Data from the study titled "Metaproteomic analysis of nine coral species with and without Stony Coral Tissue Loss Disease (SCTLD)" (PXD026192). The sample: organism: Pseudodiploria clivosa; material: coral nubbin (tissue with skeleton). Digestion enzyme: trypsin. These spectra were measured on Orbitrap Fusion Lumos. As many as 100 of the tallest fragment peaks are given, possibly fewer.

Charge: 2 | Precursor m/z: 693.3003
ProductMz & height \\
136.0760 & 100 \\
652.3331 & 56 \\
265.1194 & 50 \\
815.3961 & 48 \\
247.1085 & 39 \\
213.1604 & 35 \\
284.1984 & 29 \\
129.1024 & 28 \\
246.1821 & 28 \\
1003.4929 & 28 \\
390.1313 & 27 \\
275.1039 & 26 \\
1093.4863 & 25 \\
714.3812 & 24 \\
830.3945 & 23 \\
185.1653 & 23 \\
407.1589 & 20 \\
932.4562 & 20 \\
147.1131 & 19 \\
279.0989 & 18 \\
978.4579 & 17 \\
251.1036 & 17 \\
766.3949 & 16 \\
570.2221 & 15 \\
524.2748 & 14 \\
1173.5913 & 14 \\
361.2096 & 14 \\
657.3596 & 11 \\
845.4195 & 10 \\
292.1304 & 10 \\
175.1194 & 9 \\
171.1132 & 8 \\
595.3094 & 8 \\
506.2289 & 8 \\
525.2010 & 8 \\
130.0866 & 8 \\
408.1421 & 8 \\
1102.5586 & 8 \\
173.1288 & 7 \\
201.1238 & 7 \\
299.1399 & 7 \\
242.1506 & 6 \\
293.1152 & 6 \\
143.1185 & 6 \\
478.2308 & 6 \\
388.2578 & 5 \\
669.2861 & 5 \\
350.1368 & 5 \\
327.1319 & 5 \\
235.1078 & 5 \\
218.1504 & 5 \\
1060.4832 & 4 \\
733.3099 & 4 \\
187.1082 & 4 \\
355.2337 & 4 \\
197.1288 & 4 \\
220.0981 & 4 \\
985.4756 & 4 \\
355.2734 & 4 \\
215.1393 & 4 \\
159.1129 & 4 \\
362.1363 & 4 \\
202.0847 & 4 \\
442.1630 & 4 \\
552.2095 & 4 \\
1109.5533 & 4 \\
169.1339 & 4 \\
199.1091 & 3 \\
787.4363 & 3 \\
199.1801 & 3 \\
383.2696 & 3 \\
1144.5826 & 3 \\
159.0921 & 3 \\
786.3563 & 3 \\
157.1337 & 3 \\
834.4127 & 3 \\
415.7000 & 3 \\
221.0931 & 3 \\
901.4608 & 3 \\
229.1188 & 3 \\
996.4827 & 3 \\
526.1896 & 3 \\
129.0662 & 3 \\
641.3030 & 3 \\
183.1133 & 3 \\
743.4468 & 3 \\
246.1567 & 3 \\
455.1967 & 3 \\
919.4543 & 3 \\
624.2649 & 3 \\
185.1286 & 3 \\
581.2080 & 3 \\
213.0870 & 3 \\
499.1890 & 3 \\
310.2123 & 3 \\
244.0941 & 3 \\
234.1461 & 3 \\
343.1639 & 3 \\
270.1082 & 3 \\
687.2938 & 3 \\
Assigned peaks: 147.1131 -> y1, 246.1821 -> y2, 361.2096 -> y3, 524.2748 -> y4, 595.3094 -> y5, 652.3331 -> y6, 815.3961 -> y7, 978.4579 -> y8, 1093.4863 -> y9, 293.1152 -> b2, 408.1421 -> b3, 129.1024 -> y1-H2O, 130.0866 -> y1-NH3, 275.1039 -> b2-H2O, 390.1313 -> b3-H2O, 265.1194 -> a2, 129.0662 -> int GA, 221.0931 -> int YG, 235.1078 -> int AY, 251.1036 -> int YD-CO, 279.0989 -> int YD, 292.1304 -> int YGA, 350.1368 -> int AYD, 407.1589 -> int GAYD, 442.1630 -> int YDY, 455.1967 -> int YYGA, 136.0760 -> imm Y
Peptide call: EYDYYGAYDVK
Chance of being right: 99%
Alternative assignments: none found
Theoretical neutral mass: 1384.5823 Da
Bonds covered: 9 of 10